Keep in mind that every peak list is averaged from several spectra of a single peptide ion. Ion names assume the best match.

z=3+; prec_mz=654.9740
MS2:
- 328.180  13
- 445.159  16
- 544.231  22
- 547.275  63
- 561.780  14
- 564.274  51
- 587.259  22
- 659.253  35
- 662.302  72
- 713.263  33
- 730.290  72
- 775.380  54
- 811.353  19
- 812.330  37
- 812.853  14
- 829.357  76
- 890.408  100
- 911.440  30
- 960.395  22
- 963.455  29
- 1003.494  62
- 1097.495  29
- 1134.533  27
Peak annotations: y5 (547.275) | y6 +D (662.302) | y7 +I (775.380) | y8 +D (890.408) | y9 +L (1003.494) | y10 +M (1134.533) | b4 (445.159) | b5 +V (544.231) | b6 +D (659.253) | b7 +A (730.290) | b8 +V (829.357) | b9 +M (960.395) | b7-NH3 (713.263) | b8-H2O (811.353) | b8-NH3 (812.330)
Peptide: NQSDVDAVMLDIDGTQNK (99%)
Modifications: none; Formula: C79H131N23O33S; Intensity explained: 78%; Backbone bonds with an ion: 10 of 17; Order not shown by the fragments: N1-D4, G14-K18

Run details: Material from Zea mays was analysed. Fragmentation mode: CID.